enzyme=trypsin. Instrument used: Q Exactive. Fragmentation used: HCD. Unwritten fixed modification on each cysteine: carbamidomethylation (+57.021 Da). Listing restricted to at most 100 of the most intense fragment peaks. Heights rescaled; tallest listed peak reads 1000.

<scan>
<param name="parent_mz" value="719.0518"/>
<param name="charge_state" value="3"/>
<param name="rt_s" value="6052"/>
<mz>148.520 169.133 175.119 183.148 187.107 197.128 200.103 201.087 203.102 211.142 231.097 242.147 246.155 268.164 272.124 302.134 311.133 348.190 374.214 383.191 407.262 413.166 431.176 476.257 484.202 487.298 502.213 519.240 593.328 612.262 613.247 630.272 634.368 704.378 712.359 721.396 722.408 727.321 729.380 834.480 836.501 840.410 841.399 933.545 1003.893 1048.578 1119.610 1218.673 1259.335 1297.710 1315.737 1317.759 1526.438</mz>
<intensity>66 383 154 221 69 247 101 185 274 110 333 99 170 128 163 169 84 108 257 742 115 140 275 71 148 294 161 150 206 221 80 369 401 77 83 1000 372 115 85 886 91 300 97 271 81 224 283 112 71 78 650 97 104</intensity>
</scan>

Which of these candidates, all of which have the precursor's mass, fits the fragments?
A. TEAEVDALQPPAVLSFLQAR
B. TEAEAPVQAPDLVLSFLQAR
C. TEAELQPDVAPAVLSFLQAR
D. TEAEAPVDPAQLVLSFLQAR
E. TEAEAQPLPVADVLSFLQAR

Final answer: E, TEAEAQPLPVADVLSFLQAR. Tally of matched b and y ions: 11 for A, 12 for B, 11 for C, 12 for D and 19 for E.

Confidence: firm
Ions assigned:
* 721.396 = y6
* 834.480 = y7
* 383.191 = int(PVAD)
* 1315.737 = y12
* 634.368 = y5
* 169.133 = int(PV-CO)
* 630.272 = b6
* 231.097 = b2
* 840.410 = b8
* 487.298 = y4
* 1119.610 = y10
* 431.176 = b4
* 203.102 = a2
* 933.545 = y8
* 374.214 = y3
* 197.128 = int(PV)
* 1048.578 = y9
* 612.262 = b6-H2O
* 183.148 = int(PL-CO)
* 593.328 = int(PLPVAD)
* 201.087 = int(EA)
* 246.155 = y2
* 302.134 = b3
* 272.124 = int(AEA)
* 502.213 = b5
* 175.119 = y1
* 484.202 = b5-H2O
* 413.166 = b4-H2O
* 268.164 = int(PVA)
* 727.321 = b7
* 407.262 = int(PLPV)
* 1218.673 = y11
* 211.142 = int(PL)
* 348.190 = int(LSF)
* 200.103 = int(AQ)
* 242.147 = int(LQ)
* 613.247 = b6-NH3
* 1297.710 = y12-H2O
* 704.378 = y6-NH3